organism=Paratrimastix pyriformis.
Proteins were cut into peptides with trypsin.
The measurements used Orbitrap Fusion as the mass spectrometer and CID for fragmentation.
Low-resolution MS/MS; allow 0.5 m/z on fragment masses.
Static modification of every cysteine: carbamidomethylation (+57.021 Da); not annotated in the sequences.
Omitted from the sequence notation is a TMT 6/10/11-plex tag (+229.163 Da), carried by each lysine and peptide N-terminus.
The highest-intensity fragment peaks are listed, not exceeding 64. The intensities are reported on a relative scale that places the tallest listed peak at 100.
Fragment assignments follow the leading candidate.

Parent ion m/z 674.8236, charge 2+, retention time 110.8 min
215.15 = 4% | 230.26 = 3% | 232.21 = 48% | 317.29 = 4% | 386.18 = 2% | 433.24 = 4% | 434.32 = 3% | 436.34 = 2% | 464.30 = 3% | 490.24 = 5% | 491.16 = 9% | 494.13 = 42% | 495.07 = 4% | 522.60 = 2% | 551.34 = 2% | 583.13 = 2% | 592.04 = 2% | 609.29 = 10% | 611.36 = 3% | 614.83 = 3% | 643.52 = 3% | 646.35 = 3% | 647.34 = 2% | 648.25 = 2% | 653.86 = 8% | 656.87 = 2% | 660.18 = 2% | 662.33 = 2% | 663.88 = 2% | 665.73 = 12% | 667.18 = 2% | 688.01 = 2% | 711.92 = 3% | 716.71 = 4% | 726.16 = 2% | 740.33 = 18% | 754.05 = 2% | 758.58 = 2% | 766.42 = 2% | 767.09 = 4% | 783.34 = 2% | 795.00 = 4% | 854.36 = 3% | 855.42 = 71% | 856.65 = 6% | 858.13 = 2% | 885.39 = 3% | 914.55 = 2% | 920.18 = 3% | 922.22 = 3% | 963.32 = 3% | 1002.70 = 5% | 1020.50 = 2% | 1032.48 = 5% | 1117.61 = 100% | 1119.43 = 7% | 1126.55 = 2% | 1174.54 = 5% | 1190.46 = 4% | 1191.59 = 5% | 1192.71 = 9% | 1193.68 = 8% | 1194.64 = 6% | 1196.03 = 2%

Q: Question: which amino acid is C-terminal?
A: Arginine, i.e. R.

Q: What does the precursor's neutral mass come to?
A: Applying (m/z − 1.00728) × 2 yields 1347.633 Da.

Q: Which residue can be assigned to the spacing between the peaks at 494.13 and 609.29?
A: A difference of 115.16 is observed; it matches aspartate (D), residue mass 115.03.

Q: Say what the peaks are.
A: b7 1117.61, b5 855.42, y2 232.21, y4 494.13, b4 740.33, prec-H2O^2+ 665.73, y5 609.29, y8 1032.48, b8 1174.54, y2-NH3 215.15, b1 317.29, y4 isotope 495.07, b3 611.36, b2 464.30, y7 885.39, a2 436.34

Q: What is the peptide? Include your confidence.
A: SFFEDFDGR, very high

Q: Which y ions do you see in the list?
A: y2, y4, y5, y7 and y8.

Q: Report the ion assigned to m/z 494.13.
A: Identity of m/z 494.13: y4 - the last 4 residues (FDGR), charge 1+.